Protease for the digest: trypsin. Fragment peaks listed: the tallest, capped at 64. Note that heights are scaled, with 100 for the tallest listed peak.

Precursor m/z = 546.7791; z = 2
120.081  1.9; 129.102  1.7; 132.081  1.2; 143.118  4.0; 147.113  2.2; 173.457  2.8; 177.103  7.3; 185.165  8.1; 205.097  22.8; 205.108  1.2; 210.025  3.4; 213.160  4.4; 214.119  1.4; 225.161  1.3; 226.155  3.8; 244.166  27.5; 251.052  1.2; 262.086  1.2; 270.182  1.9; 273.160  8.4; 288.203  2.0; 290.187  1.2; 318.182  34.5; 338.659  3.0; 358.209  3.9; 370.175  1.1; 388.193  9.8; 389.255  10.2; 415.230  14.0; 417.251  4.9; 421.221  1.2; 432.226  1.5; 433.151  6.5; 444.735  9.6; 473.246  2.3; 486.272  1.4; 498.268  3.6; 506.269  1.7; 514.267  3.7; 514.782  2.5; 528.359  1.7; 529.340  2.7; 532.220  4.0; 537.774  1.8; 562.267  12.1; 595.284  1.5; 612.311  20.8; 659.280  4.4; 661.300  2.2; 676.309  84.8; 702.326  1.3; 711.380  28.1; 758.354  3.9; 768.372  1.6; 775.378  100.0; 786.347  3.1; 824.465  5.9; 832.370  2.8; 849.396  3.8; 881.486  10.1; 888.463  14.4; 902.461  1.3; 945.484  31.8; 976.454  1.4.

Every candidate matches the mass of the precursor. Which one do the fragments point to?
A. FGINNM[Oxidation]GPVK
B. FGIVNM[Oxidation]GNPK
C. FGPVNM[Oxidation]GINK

The peptide is FGIVNM[Oxidation]GNPK (B). Matched b and y ions by option: 10 for A, 17 for B and 6 for C.

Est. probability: 99%
Explained peaks: {"imm(F)": 120.081, "y1-H2O": 129.102, "y1": 147.113, "a2": 177.103, "int IV-CO": 185.165, "b2": 205.097, "int IV": 213.160, "int VN": 214.119, "y2-H2O": 226.155, "y2": 244.166, "int NM[Oxidation]": 262.086, "int GIV": 270.182, "a3": 290.187, "b3": 318.182, "y6²⁺": 338.659, "y3": 358.209, "y7²⁺": 388.193, "a4": 389.255, "y4": 415.230, "b4": 417.251, "int NM[Oxidation]GN": 433.151, "y8²⁺": 444.735, "y9²⁺": 473.246, "y5-CH4SO": 498.268, "b5-NH3": 514.267, "precursor-CH4SO²⁺": 514.782, "precursor-H2O²⁺": 537.774, "y5": 562.267, "y6-CH4SO": 612.311, "y6-NH3": 659.280, "b6-NH3": 661.300, "y6": 676.309, "y7-CH4SO": 711.380, "y7-NH3": 758.354, "y7": 775.378, "y8-CH4SO": 824.465, "b8-NH3": 832.370, "b8": 849.396, "y9-CH4SO": 881.486, "y8": 888.463, "y9": 945.484}